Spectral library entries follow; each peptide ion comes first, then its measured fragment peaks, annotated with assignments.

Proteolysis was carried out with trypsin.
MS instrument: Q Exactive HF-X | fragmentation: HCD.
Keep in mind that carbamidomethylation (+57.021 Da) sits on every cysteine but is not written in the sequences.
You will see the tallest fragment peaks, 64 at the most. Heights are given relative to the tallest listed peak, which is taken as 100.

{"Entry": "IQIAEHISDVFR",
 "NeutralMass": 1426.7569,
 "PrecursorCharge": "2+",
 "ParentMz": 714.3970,
 "peaks": [[110.073, 11.3, "immonium H"], [129.104, 11.7], [131.120, 9.9], [136.078, 45.8], [147.115, 10.5], [175.122, 7.0, "y1"], [185.131, 3.6], [185.167, 6.4], [189.090, 3.6], [201.126, 6.1], [209.143, 11.8], [213.163, 5.1], [214.158, 4.1, "a2"], [218.153, 8.8], [225.126, 7.2, "b2-NH3"], [233.131, 5.4], [235.123, 4.9], [237.138, 12.5], [242.153, 49.4, "b2"], [261.127, 4.4], [274.126, 9.2], [278.117, 7.7], [286.108, 4.2], [289.166, 12.5], [304.118, 6.6], [347.177, 3.5], [355.239, 9.1, "b3"], [398.188, 4.8], [421.261, 11.3, "y3"], [437.238, 6.4, "y7^2"], [527.292, 13.4], [537.279, 5.5, "y9^2"], [560.312, 3.7], [575.819, 100.0], [583.783, 10.9], [593.823, 14.4, "y10^2"], [623.323, 14.0, "y5"], [648.850, 4.8, "y11-H2O^2"], [649.342, 8.3, "y11-NH3^2"], [657.854, 6.4, "y11^2"], [671.347, 3.7], [692.386, 4.5, "b6"], [728.420, 7.1], [736.408, 12.5, "y6"], [737.398, 3.6], [746.393, 5.3], [788.395, 4.4], [793.453, 5.1], [823.932, 4.5], [829.375, 3.7], [834.416, 5.8], [873.468, 20.9, "y7"], [930.426, 17.0], [933.487, 4.9], [935.460, 5.2], [956.520, 4.6], [1002.514, 13.0, "y8"], [1029.494, 4.9], [1042.570, 12.3], [1053.576, 21.3], [1073.552, 22.3, "y9"], [1150.629, 9.9], [1166.552, 3.5], [1186.637, 22.4, "y10"]]}
Reliability: 0.99

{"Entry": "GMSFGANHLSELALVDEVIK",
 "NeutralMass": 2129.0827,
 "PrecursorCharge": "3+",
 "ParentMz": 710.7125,
 "peaks": [[104.055, 12.9, "immonium M"], [110.073, 8.6, "immonium H"], [113.073, 100.0], [120.083, 38.1, "immonium F"], [129.104, 14.0, "y1-H2O"], [130.088, 10.3, "y1-NH3"], [134.098, 7.6], [147.115, 30.2, "y1"], [157.136, 10.4, "LA-CO internal"], [161.077, 76.2, "a2"], [185.131, 10.0, "LA internal"], [185.168, 7.9, "LV-CO internal"], [187.147, 80.3], [189.072, 49.1, "b2"], [207.116, 21.6, "SF-CO internal"], [213.163, 5.5, "LV internal"], [215.142, 26.5], [235.111, 6.4, "SF internal"], [245.080, 9.6, "DE internal"], [258.094, 13.5, "b3-H2O"], [260.200, 28.5, "y2"], [276.105, 22.3, "b3"], [291.175, 27.9], [300.943, 9.2], [315.232, 7.6], [328.190, 5.5, "LVD internal"], [344.150, 22.2, "VDE internal"], [359.269, 9.9, "y3"], [377.170, 7.8], [402.277, 6.6], [443.221, 7.2, "VDEV internal"], [457.236, 12.5, "LVDE internal"], [488.313, 18.7, "y4"], [493.261, 9.4], [528.280, 7.2], [556.306, 8.1], [603.342, 38.4, "y5"], [614.281, 5.7, "b12-NH3^2"], [627.339, 5.6], [686.379, 7.8], [702.412, 67.2, "y6"], [727.361, 8.6], [733.423, 5.6, "y13^2"], [814.402, 5.9], [815.499, 61.3, "y7"], [854.480, 27.9, "y16^2"], [856.409, 6.0], [886.536, 48.1, "y8"], [915.430, 6.2, "b9"], [928.014, 18.5, "y17^2"], [943.422, 8.5], [971.531, 41.9, "y18^2"], [999.628, 11.8, "y9"], [1032.605, 6.7], [1113.513, 10.3], [1127.567, 8.7], [1128.629, 6.6], [1131.503, 16.1, "b11"], [1203.669, 12.9], [1204.667, 31.6], [1215.697, 23.2, "y11"], [1244.587, 6.1, "b12"], [1315.636, 10.0, "b13"], [1328.780, 8.7, "y12"]]}
Reliability: 0.99